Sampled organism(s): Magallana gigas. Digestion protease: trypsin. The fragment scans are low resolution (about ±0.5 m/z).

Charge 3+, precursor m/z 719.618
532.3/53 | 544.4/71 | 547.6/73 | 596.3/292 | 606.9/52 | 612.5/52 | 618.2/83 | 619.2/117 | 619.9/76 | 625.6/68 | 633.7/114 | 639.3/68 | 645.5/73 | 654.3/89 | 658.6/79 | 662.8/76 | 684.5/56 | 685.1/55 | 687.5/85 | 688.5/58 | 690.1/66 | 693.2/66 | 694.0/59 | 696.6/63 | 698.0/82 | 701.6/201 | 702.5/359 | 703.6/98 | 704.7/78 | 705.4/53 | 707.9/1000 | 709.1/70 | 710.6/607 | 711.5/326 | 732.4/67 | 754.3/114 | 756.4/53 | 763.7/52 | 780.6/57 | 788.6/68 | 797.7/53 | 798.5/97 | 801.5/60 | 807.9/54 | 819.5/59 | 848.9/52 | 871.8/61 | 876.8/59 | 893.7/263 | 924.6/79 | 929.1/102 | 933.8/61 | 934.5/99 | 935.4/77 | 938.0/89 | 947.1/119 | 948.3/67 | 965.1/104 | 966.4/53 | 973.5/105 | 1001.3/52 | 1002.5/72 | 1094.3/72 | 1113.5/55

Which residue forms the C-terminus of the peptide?
That is lysine (K).

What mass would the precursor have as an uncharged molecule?
With 1.00728 as the proton mass, (m/z − 1.00728) × 3 = 2155.832 Da.

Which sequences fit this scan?
TYGSDDDPNEEDSSTFSYK
Chance of being right: 99%

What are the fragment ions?
m/z 532.3: y9++
m/z 544.4: y4
m/z 639.3: b6
m/z 702.5: y12++
m/z 732.4: y6
m/z 754.3: b7
m/z 798.5: b15-H2O++
m/z 819.5: y7
m/z 934.5: y8
m/z 938.0: y17-H2O++
m/z 947.1: y17++
m/z 1094.3: b10

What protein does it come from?
Reticulocalbin-3 (CGI_10008850, K1PH89), residues 149 to 167 (shared; other genes: 1).

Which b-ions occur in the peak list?
b6, b7 and b10.